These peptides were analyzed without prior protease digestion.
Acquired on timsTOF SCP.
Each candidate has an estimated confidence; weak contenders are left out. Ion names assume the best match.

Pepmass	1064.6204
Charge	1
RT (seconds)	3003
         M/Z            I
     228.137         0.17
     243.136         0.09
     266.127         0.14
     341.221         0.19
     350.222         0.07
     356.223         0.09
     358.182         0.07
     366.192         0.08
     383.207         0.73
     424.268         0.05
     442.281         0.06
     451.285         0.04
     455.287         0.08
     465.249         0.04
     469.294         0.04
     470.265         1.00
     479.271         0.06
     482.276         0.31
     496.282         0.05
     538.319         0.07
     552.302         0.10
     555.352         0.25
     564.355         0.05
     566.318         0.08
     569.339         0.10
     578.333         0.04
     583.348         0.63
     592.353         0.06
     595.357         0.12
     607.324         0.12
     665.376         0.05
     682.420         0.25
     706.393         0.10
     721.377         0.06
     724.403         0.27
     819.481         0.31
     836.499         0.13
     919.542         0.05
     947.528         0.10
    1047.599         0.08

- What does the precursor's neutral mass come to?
  1063.613 Da. Working: subtract the proton mass 1.00728 from the m/z, then multiply by 1.

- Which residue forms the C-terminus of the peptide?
  Valine, written V.

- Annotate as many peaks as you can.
  b2: 228.137
IE internal: 243.136
HQ internal: 266.127
b3: 341.221
LVH internal: 350.222
IIE internal: 356.223
y3: 383.207
IELV internal: 455.287
y4-NH3: 465.249
b4: 470.265
ELVH internal: 479.271
y4: 482.276
a5: 555.352
b5-NH3: 566.318
y5-NH3: 578.333
b5: 583.348
y5: 595.357
b6: 682.420
y6-H2O: 706.393
y6: 724.403
b7: 819.481
a8: 919.542
b8: 947.528
precursor-NH3: 1047.599

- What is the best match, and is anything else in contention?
  NIIELVHQV
Match confidence: confident
Other possibilities: nothing close

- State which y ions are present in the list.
  y3, y4, y5 and y6.

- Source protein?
  Tyrosine-protein kinase SYK (SYK, P43405), residues 470 to 478.

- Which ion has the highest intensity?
  m/z 470.265 is labelled b4, which refers to the first 4 residues (NIIE), charge 1+.

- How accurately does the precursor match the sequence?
  Computed m/z 1064.6099, giving +9.9 ppm error.